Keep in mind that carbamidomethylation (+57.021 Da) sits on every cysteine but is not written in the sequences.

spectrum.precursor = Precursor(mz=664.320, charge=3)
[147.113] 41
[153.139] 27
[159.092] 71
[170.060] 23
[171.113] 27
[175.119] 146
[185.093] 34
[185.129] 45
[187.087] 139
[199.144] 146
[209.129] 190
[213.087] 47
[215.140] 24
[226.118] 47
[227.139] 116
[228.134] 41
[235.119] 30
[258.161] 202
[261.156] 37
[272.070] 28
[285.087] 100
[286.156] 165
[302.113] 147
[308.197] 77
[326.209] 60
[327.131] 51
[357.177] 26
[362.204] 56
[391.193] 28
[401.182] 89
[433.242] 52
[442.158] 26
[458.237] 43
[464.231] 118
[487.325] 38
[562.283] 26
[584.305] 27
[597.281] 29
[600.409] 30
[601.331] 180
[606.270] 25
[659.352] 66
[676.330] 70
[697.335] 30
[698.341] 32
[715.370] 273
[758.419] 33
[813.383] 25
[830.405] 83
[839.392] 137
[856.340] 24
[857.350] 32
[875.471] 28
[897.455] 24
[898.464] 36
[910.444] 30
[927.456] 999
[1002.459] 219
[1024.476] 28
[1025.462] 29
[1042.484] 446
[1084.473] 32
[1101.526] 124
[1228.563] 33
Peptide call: KM[Oxidation]EMKVWDPDNPLTDR [0.55]; else KMEM[Oxidation]KVWDPDNPLTDR [0.45]
From protein: Metastasis-associated protein MTA2 (MTA2, O94776)
Position in protein: 173-188
Protein's organism: Homo sapiens
Peak annotations under the best match: 175.119 [y1]; 391.193 [y3]; 601.331 [y5]; 715.370 [y6]; 830.405 [y7]; 927.456 [y8]; 464.231 [y8^2+]; 1042.484 [y9]; 1228.563 [y10]; 584.305 [y5-17]; 698.341 [y6-17]; 813.383 [y7-17]; 1024.476 [y9-18]; 1025.462 [y9-17]; 606.270 [y10-17^2+]; 185.093 [internal DP-28]; 213.087 [internal DP]; 215.140 [internal LT]; 258.161 [internal VW-28]; 286.156 [internal VW]; 302.113 [internal WD]; 327.131 [internal PDN]; 401.182 [internal VWD]; 442.158 [internal DPDN]; 159.092 [imm. W]

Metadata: The analysed material came from Homo sapiens. Experimental condition: material: colon mucosa biopsy (sigmoid); clinical group: ulcerative colitis (non-inflamed tissue); method: nanoLC C18, Q Exactive Plus, positive DDA, label-free. How were the ions fragmented? By HCD.